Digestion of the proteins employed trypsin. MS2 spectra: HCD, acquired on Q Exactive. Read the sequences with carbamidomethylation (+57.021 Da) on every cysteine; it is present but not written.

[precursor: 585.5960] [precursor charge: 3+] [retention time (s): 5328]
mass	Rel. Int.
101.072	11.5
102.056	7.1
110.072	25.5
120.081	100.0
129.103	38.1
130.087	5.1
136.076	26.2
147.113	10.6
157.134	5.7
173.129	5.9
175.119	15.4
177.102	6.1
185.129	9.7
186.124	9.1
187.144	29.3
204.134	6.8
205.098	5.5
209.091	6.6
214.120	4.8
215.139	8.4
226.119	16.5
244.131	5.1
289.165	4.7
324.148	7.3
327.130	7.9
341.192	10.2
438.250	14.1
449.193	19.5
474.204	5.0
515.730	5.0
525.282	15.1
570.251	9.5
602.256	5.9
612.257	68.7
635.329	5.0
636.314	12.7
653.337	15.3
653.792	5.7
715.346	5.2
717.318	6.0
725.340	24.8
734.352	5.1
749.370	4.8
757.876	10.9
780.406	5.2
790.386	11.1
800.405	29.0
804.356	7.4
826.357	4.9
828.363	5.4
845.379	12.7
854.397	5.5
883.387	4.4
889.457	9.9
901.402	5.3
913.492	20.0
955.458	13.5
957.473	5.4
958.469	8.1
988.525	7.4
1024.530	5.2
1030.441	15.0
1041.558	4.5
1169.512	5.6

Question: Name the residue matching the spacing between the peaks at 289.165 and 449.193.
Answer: A difference of 160.028 is observed; it matches cysteine (C) with carbamidomethylation, residue mass 160.031.

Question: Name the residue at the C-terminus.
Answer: It is arginine (R).

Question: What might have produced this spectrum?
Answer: FGPFHSNNEIYCNR, very high, 99%

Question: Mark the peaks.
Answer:
ion	m/z
immonium E	102.056
immonium H	110.072
immonium F	120.081
immonium Y	136.076
y1	175.119
a2	177.102
b2	205.098
y2	289.165
y3	449.193
b9++	515.730
y4	612.257
b11++	653.792
y5	725.340
y13++	804.356
y6	854.397
b8-H2O	883.387
b8	901.402
b9	1030.441
y9	1169.512